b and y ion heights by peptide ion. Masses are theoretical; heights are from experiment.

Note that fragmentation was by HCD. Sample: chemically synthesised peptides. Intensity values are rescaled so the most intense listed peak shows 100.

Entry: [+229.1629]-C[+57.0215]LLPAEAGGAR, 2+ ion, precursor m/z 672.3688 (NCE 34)
175.119:48% y1+
360.199:5% y4+
390.201:63% b1+
431.236:47% y5+
503.285:63% b2+
616.369:100% b3+
728.369:90% y8+
784.459:13% b5+
841.453:26% y9+
913.501:17% b6+
954.537:32% y10+
984.539:10% b7+
1098.582:6% b9+
1169.619:12% b10+

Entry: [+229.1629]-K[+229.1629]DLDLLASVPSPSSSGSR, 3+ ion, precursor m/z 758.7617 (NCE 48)
175.119:7% y1+
294.218:2% b1++
319.172:2% y3+
339.164:1% y7++
351.731:24% b2++
406.204:2% y4+
408.273:4% b3++
465.787:100% b4++
493.237:3% y5+
522.329:16% b5++
578.871:7% b6++
580.269:4% y6+
587.428:2% b1+
614.389:2% b7++
677.321:6% y7+
702.455:5% b2+
764.353:3% y8+
861.406:9% y9+
930.566:8% b4+
1043.650:2% b5+
1156.734:1% b6+

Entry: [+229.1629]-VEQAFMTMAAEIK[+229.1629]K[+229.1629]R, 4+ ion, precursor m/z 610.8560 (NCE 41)
175.119:18% y1+
329.239:18% b1+
334.911:5% y4+++
401.604:1% y6+++
425.283:4% y7+++
445.321:2% y3++
458.281:39% b2+
468.964:7% y8+++
501.863:10% y4++
502.646:11% y9+++
532.377:2% y2+
546.326:6% y10+++
566.384:6% y5++
586.340:72% b3+
595.349:1% y11+++
601.903:21% y6++
637.421:39% y7++
657.377:100% b4+
702.942:35% y8++
753.466:49% y9++
756.102:1% b14+++
804.445:35% b5+
818.986:23% y10++
889.635:1% y3+
892.520:6% y11++
928.039:3% y12++
935.486:6% b6+
1002.719:1% y4+
1036.533:3% b7+
1131.761:1% y5+
1202.798:1% y6+

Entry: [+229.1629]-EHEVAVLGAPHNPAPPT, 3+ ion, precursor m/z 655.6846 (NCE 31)
217.118:27% y2+
313.161:9% b3++
314.171:100% y3+
359.213:2% b1+
362.695:17% b4++
398.214:51% b5++
447.748:20% b6++
482.261:1% y5+
496.272:3% b2+
504.290:5% b7++
532.801:9% b8++
568.319:4% b9++
596.304:1% y6+
625.314:6% b3+
685.375:11% b11++
724.383:4% b4+
742.396:39% b12++
790.923:13% b13++
795.420:7% b5+
803.920:2% y16++
826.441:63% b14++
830.416:4% y8+
894.488:6% b6+
901.453:1% y9+
958.474:5% y10+
1007.572:2% b7+
1064.594:2% b8+
1071.558:2% y11+
1135.631:9% b9+